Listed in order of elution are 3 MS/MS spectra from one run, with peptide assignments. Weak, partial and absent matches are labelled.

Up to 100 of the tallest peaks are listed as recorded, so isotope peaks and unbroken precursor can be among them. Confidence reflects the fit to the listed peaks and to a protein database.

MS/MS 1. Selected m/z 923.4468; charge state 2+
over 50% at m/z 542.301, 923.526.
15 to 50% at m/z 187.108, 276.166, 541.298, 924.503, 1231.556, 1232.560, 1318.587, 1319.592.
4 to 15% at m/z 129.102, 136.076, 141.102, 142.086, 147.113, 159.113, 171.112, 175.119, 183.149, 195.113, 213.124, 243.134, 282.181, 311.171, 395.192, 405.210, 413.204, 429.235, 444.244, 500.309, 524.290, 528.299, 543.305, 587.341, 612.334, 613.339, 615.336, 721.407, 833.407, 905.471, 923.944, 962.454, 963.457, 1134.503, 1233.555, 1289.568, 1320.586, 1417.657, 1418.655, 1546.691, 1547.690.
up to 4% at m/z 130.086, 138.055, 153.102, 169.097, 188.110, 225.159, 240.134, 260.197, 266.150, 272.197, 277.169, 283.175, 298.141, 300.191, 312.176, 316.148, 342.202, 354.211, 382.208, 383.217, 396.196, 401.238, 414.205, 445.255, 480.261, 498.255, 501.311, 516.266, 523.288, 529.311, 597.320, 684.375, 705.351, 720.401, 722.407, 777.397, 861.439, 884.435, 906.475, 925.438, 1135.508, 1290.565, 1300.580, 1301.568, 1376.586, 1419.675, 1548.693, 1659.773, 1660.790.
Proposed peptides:
- K(cm)LEVSPGDEQSNVETR (more likely than not, 75%)
Identified fragments:
159.113 a1
175.119 y1
272.197 a2
276.166 y2
277.169 y2 isotope
282.181 b2-H2O
298.141 int EVS-H2O
300.191 b2
316.148 int EVS
342.202 int LEV
401.238 a3
405.210 y3
413.204 int EVSP
429.235 b3
500.309 a4
501.311 a4 isotope
528.299 b4
587.341 a5
597.320 b5-H2O
615.336 b5
705.351 y6
833.407 y7
884.435 b8
962.454 y8
963.457 y8 isotope
1134.503 y10
1135.508 y10 isotope
1231.556 y11
1232.560 y11 isotope
1233.555 y11 2nd isotope
1300.580 y12-H2O
1301.568 y12-NH3
1318.587 y12
1319.592 y12 isotope
1320.586 y12 2nd isotope
1417.657 y13
1418.655 y13 isotope
1546.691 y14
1547.690 y14 isotope
1548.693 y14 2nd isotope
1659.773 y15
1660.790 y15 isotope

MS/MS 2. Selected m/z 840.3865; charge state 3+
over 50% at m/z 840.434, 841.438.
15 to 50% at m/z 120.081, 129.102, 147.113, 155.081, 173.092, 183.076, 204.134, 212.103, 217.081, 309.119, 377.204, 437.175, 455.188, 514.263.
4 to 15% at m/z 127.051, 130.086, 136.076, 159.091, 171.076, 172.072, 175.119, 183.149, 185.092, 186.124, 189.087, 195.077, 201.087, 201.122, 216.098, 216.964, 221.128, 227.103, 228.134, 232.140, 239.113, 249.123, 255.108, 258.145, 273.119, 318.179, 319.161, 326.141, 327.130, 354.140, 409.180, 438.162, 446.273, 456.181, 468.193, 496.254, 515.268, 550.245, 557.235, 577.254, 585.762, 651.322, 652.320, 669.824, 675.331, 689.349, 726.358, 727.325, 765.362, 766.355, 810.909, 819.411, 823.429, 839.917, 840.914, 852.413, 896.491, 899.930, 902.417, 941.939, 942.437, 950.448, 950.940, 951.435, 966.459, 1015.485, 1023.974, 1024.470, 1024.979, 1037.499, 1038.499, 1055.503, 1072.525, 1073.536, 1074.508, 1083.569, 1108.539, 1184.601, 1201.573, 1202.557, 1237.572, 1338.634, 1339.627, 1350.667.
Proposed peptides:
- EAGNTFTC[+58.0055]SVLHEGLHNHHTEK (highly likely, 90%)
Identified fragments:
120.081 imm(F)
129.102 y1-H2O
130.086 y1-NH3
147.113 y1
173.092 a2
183.076 b2-H2O
201.087 b2
249.123 y4-NH3(2+)
255.108 int GNT-H2O
258.145 y2-H2O
273.119 int GNT
354.140 b4-H2O
377.204 y3
455.188 b5-H2O
456.181 b5-NH3
496.254 y4-H2O
514.263 y4
515.268 y4 isotope
651.322 y5
652.320 y5 isotope
669.824 y11(2+)
726.358 y12(2+)
765.362 y6
810.909 y14-NH3(2+)
819.411 y14(2+)
899.930 y15(2+)
902.417 y7
941.939 y16-NH3(2+)
942.437 y16-NH3(2+) isotope
950.448 y16(2+)
1023.974 y17(2+)
1024.470 y17(2+) isotope
1024.979 y17(2+) 2nd isotope
1055.503 y9-NH3
1072.525 y9
1073.536 y9 isotope
1074.508 y18(2+)
1201.573 y10
1338.634 y11
1339.627 y11 isotope

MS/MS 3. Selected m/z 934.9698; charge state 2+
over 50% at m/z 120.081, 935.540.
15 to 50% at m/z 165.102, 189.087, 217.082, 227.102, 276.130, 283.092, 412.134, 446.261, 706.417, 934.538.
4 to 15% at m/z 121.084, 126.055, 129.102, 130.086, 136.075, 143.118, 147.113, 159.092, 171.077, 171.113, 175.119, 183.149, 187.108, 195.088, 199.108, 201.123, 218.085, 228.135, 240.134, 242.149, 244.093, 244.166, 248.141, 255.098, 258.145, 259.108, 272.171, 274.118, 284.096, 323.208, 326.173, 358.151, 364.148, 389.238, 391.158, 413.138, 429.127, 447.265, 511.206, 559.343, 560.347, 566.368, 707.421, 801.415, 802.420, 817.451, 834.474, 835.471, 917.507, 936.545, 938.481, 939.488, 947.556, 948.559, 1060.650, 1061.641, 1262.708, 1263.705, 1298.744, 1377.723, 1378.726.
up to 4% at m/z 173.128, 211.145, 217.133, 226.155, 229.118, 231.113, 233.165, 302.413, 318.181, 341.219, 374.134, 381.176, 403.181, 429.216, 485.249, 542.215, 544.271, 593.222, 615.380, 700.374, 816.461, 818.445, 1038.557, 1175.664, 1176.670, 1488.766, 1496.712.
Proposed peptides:
- SEFQDSDLLQFLGLEK (almost certain, 99%)
Identified fragments:
120.081 imm(F)
121.084 imm(F) isotope
129.102 y1-H2O
130.086 y1-NH3
143.118 int LG-CO
147.113 y1
171.113 int LG
189.087 a2
201.123 int DL-CO
217.082 b2
218.085 b2 isotope
229.118 int DL
242.149 int LQ
244.093 int QD
258.145 y2-H2O
318.181 int FLG
364.148 b3
389.238 y3
391.158 int FQD
446.261 y4
447.265 y4 isotope
559.343 y5
560.347 y5 isotope
706.417 y6
707.421 y6 isotope
816.461 y7-H2O
817.451 y7-NH3
834.474 y7
835.471 y7 isotope
947.556 y8
948.559 y8 isotope
1060.650 y9
1175.664 y10
1176.670 y10 isotope
1262.708 y11
1263.705 y11 isotope
1377.723 y12
1378.726 y12 isotope
1488.766 y13-NH3

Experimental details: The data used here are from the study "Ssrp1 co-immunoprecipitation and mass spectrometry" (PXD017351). The biological material was derived from Mus musculus. The study asks how the histone H2A/H2B chaperone FACT silences endogenous retroviruses in mouse embryonic stem cells. To find Ssrp1 interaction partners, HA-tagged Ssrp1 was immunoprecipitated from mouse embryonic stem cells and compared with cells expressing the HA tag alone. Anti-HA magnetic bead immunoprecipitation from cell lysates, SDS elution, SDS-PAGE, digestion and labelling; EASY-nLC 1200 coupled to Q Exactive HF-X; searched with Proteome Discoverer 2.2. Sample conditions: strain: E14 embryonic stem cells; material: cells; treatment: control: 3HA tag only (empty pCAG-3HA); extract: anti-HA immunoprecipitation. Proteolysis: trypsin. Peptide fragmentation: HCD.